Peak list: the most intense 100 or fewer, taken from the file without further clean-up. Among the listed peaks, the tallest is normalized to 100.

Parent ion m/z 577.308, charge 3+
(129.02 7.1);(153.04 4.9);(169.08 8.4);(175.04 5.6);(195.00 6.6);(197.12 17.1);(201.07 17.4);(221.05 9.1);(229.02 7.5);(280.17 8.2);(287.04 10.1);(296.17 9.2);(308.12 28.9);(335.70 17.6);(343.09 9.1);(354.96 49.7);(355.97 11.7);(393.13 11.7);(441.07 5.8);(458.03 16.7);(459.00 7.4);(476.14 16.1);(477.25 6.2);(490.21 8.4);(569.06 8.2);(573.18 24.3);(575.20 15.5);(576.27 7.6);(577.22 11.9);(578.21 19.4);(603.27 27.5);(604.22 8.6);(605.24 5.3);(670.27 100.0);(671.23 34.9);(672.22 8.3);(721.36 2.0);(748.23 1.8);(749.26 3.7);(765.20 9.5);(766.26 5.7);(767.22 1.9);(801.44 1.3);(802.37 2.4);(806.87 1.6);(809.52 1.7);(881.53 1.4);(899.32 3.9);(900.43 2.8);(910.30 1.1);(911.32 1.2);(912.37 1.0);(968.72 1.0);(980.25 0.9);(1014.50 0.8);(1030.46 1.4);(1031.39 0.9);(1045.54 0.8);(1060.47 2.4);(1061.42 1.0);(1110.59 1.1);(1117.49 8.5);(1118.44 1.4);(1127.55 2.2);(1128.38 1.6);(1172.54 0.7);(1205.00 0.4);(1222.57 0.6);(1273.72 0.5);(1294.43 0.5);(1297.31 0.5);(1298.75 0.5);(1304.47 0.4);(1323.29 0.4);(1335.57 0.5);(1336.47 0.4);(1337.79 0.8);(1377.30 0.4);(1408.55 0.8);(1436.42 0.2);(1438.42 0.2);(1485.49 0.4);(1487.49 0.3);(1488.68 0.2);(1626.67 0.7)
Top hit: PVVPPIPMNDPPPGFR - firm, 99%
Formula: C81H124N20O20S
Bond coverage: 10 of 15
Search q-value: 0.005
Protein match: Pyruvate carboxylase (LOC108715122, A0A1L8GCZ4)
Protein's organism: Xenopus laevis
Order not fixed by the main ion series: P1-V2, P7-M8, N9-D10, P13-F15
Fragment matches: 169.08 -> a2, 175.04 -> y1, 197.12 -> b2, 287.04 -> y5 2+, 296.17 -> b3, 335.70 -> y6 2+, 393.13 -> b4, 441.07 -> y8-H2O 2+, 476.14 -> y4, 477.25 -> y4 iso1, 490.21 -> b5, 573.18 -> y5, 575.20 -> a6, 603.27 -> b6, 604.22 -> b6 iso1, 670.27 -> y6, 671.23 -> y6 iso1, 899.32 -> y8, 900.43 -> y8 iso1, 1060.47 -> b10, 1061.42 -> b10 iso1, 1127.55 -> y10, 1128.38 -> y10 iso1

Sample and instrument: Species: Xenopus laevis. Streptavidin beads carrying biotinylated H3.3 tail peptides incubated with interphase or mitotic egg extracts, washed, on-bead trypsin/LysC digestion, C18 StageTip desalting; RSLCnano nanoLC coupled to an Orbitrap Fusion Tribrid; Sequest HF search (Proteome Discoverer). Sample conditions: material: egg extract; extract: biotinylated H3.3 N-terminal tail peptide pull-down, streptavidin beads. The protein sample was treated with trypsin for digestion. Frag. method: HCD. MS2 resolution: low (0.5 m/z tolerance).